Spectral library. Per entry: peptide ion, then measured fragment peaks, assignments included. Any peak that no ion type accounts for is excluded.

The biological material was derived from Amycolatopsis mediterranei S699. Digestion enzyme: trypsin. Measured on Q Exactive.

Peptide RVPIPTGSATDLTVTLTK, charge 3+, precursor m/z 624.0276
<pre>
129.102: 0.05 "y1-18"
147.112: 0.05 "y1"
173.128: 0.12 "TV-28 internal"
197.128: 0.21 "VP internal"
201.123: 0.06 "TV internal"
248.159: 0.13 "y2"
256.176: 0.06 "b2"
310.211: 0.06 "VPI internal"
352.214: 0.06 "b7-18^2+"
361.243: 0.06 "y3"
395.732: 0.06 "b8-18^2+"
438.316: 0.19 "a4"
462.289: 0.17 "y4"
466.312: 1.00 "b4"
561.357: 0.11 "y5"
662.411: 0.25 "y6"
664.413: 0.12 "b6"
721.428: 0.11 "b7"
775.483: 0.16 "y7"
790.452: 0.05 "b8-18"
808.461: 0.15 "b8"
879.495: 0.13 "b9"
890.514: 0.18 "y8"
991.572: 0.22 "y9"
1062.582: 0.05 "y10"
1095.589: 0.04 "b11"
</pre>
Posterior probability: 99%

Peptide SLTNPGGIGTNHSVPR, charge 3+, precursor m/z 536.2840
<pre>
143.118: 0.43 "GI-28 internal"
171.112: 0.24 "GI internal"
173.128: 1.00 "a2"
175.120: 0.11 "y1"
198.087: 0.13 "TN-18 internal"
201.123: 0.43 "b2"
212.102: 0.21 "NP internal"
216.097: 0.17 "TN internal"
272.171: 0.28 "y2"
284.160: 0.11 "b3-18"
302.170: 0.09 "b3"
325.189: 0.08 "PGGI internal"
434.230: 0.15 "y8^2+"
458.273: 0.15 "y4"
519.281: 0.11 "y10^2+"
547.788: 0.16 "y11^2+"
548.289: 0.19 "y11^2+ isotope"
587.807: 0.14 "y12-17^2+"
595.330: 0.15 "y5"
596.315: 0.57 "y12^2+"
709.374: 0.07 "y6"
867.445: 0.30 "y8"
</pre>
Posterior probability: 99%

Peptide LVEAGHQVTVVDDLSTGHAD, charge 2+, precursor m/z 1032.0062
<pre>
266.123: 0.27 "HQ internal"
342.141: 0.29 "y3"
399.159: 0.33 "y4"
500.210: 0.31 "y5"
579.323: 0.30 "a6"
587.240: 0.30 "y6"
607.321: 0.33 "b6"
700.322: 0.29 "y7"
735.377: 0.91 "b7"
797.373: 0.29 "y15^2+"
834.438: 0.98 "b8"
929.967: 1.00 "b18^2+"
1022.989: 0.57 "prec-18^2+"
1229.554: 0.98 "y12"
1328.624: 0.34 "y13"
1456.676: 0.40 "y14"
</pre>
Posterior probability: 99%